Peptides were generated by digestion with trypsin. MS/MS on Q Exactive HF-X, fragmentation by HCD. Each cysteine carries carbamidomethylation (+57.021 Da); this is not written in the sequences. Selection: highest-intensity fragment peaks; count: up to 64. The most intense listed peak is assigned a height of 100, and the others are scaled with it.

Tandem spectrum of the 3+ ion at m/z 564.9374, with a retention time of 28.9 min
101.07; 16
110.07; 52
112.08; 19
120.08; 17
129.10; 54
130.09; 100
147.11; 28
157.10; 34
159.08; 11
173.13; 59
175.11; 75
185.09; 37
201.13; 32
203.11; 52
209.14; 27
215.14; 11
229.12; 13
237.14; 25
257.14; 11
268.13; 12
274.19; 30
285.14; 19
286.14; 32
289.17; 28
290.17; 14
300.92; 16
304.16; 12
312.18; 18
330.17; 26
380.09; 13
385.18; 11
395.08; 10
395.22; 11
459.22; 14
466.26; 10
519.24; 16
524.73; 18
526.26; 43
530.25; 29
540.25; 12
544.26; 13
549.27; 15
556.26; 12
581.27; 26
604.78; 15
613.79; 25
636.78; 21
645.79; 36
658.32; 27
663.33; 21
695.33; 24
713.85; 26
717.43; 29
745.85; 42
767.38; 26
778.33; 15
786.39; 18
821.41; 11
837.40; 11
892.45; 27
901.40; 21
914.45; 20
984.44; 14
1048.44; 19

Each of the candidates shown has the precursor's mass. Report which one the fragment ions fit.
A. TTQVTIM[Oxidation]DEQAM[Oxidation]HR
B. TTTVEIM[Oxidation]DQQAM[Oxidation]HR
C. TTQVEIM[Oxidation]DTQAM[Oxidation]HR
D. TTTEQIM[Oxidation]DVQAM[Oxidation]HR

Candidate B.

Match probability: 0.99
Labelled peaks: 101.07 [imm Q], 110.07 [imm H], 175.11 [a_2], 185.09 [b_2-H2O], 203.11 [b_2], 286.14 [b_3-H2O], 312.18 [y_2], 330.17 [int. TVE], 385.18 [y_6-NH3^2], 395.22 [y_3-CH4SO], 459.22 [y_3], 466.26 [y_4-CH4SO], 524.73 [y_8^2], 530.25 [y_4], 549.27 [y_9-CH4SO^2], 581.27 [y_9^2], 613.79 [y_10-CH4SO^2], 636.78 [y_10-H2O^2], 645.79 [y_10^2], 658.32 [y_5], 663.33 [y_11-CH4SO^2], 695.33 [y_11^2], 713.85 [y_12-CH4SO^2], 745.85 [y_12^2], 837.40 [y_7-CH4SO], 901.40 [y_7], 984.44 [y_8-CH4SO], 1048.44 [y_8]